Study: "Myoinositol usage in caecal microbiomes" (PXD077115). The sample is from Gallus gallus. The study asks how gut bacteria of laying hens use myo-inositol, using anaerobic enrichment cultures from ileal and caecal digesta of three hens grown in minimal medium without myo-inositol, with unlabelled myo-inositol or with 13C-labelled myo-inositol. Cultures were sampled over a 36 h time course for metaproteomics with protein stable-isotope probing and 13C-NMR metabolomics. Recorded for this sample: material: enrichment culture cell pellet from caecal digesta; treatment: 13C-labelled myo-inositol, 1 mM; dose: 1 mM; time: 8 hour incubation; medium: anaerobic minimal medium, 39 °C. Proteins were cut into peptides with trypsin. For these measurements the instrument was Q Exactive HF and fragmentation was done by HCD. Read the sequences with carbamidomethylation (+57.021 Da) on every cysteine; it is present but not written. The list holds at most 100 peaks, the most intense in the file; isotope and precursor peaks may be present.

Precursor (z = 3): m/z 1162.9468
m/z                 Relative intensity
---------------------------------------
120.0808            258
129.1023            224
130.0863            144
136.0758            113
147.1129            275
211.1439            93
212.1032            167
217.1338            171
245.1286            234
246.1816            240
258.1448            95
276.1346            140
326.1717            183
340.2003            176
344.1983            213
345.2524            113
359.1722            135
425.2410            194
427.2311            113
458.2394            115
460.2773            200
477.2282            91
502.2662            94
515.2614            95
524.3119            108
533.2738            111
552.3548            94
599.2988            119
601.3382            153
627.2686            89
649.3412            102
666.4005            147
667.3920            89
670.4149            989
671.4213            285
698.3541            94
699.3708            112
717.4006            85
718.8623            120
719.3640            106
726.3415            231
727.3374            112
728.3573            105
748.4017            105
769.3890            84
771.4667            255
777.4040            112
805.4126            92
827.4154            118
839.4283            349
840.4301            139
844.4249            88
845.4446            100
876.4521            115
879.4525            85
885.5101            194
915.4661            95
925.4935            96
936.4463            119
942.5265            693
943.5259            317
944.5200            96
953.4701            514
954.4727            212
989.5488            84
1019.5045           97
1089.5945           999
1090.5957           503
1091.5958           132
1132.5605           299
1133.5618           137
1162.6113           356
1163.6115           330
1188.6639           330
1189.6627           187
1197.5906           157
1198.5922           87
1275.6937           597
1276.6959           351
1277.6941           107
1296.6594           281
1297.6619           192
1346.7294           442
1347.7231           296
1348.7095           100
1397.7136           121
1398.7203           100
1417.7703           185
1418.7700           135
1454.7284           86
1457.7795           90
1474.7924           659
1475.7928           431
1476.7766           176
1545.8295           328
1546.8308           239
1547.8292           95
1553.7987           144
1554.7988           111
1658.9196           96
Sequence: GDDPNKVINPFVTGVFGALAGAASVFGNTPLDVVK - 0.99
PTMs: none
Elemental formula: C159H248N40O48
Calculated monoisotopic mass: 3485.8195 Da
Precursor mass error: -0.3 ppm
Matched intensity: 81%
Bond coverage: 26 of 34
Protein match: Citrate transport protein (SLC25A1, A0A8V0ZCP8)
Stretches of unproven order: G1-K6, P10-F11, F16-G17, P30-L31
Explained peaks: 120.0808 -> imm. F, 129.1023 -> y1-H2O, 130.0863 -> y1-NH3, 147.1129 -> y1, 211.1439 -> int PL, 212.1032 -> int PN, 217.1338 -> int PF-CO, 245.1286 -> int PF, 246.1816 -> y2, 258.1448 -> int VTG, 276.1346 -> int FGA, 326.1717 -> int PLD, 340.2003 -> int PNK, 344.1983 -> int PFV, 345.2524 -> y3, 359.1722 -> int NPF, 425.2410 -> int PLDV, 458.2394 -> int NPFV, 460.2773 -> y4, 502.2662 -> int PFVTG, 524.3119 -> int PLDVV, 552.3548 -> int PNKVI, 599.2988 -> b11++, 601.3382 -> int PFVTGV, 627.2686 -> b6, 670.4149 -> y6, 671.4213 -> y6 iso1, 718.8623 -> b14-H2O++, 719.3640 -> b14-H2O++ iso1, 726.3415 -> b7, 771.4667 -> y7, 777.4040 -> b15++, 839.4283 -> b8, 840.4301 -> b8 iso1, 879.4525 -> b17++, 885.5101 -> y8, 925.4935 -> y9-NH3, 936.4463 -> b9-NH3, 942.5265 -> y9, 943.5259 -> y9 iso1, 953.4701 -> b9, 954.4727 -> b9 iso1, 1089.5945 -> y10, 1090.5957 -> y10 iso1, 1091.5958 -> y10 iso2, 1188.6639 -> y11, 1189.6627 -> y11 iso1, 1197.5906 -> b11, 1198.5922 -> b11 iso1, 1275.6937 -> y12, 1276.6959 -> y12 iso1, 1277.6941 -> y12 iso2, 1296.6594 -> b12, 1297.6619 -> b12 iso1, 1346.7294 -> y13, 1347.7231 -> y13 iso1, 1397.7136 -> b13, 1398.7203 -> b13 iso1, 1417.7703 -> y14, 1418.7700 -> y14 iso1, 1454.7284 -> b14, 1474.7924 -> y15, 1475.7928 -> y15 iso1, 1545.8295 -> y16, 1546.8308 -> y16 iso1, 1547.8292 -> y16 iso2, 1553.7987 -> b15, 1554.7988 -> b15 iso1, 1658.9196 -> y17